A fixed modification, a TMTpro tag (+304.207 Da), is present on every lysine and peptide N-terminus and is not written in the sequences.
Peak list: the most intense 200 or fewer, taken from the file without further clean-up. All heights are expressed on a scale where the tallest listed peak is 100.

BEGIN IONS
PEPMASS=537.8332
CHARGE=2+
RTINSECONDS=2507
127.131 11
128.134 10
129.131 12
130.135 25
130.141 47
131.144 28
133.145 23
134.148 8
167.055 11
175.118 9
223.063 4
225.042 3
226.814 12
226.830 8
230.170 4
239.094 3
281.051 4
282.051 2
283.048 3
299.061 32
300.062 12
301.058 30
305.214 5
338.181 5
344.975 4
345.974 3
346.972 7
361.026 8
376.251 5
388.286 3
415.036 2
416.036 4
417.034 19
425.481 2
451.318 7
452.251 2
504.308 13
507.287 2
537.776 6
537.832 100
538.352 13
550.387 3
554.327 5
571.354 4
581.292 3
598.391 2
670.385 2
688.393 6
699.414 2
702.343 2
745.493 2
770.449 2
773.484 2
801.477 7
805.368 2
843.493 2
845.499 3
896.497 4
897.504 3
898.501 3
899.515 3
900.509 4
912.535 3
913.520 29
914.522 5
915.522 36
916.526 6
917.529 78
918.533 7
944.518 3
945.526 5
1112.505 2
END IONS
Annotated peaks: parent^2 = 537.832, reporter = 130.141, reporter = 131.144, reporter = 130.135, reporter = 133.145, b2 = 504.308, reporter = 129.131, reporter = 127.131, reporter = 128.134, y1 = 175.118, reporter = 134.148, b5 = 801.477, b4 = 688.393, y5-NH3 = 554.327, b1 = 376.251, whole tag = 305.214, y5 = 571.354, a5 = 773.484, b4-H2O = 670.385, y6 = 699.414
Candidates, best first:
#1 AQPSLVR, 90%
Elemental formula: C41[13C]7H84N12[15N]2O13
Intensity explained: 43%
Bonds covered: 5 of 6
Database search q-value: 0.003
Source protein: Uncharacterized protein (Bd1279, Q6MNH6)
Organism: Bdellovibrio bacteriovorus
Observed mass: 1073.652 Da

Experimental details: Derived from Bdellovibrio bacteriovorus HD100. Recorded for this sample: strain: HD100 and K-12 MG1655; material: cell pellet; genotype: wild type; medium: Ca/HEPES buffer. Protein cleavage by trypsin. These spectra were measured on Orbitrap Fusion Lumos.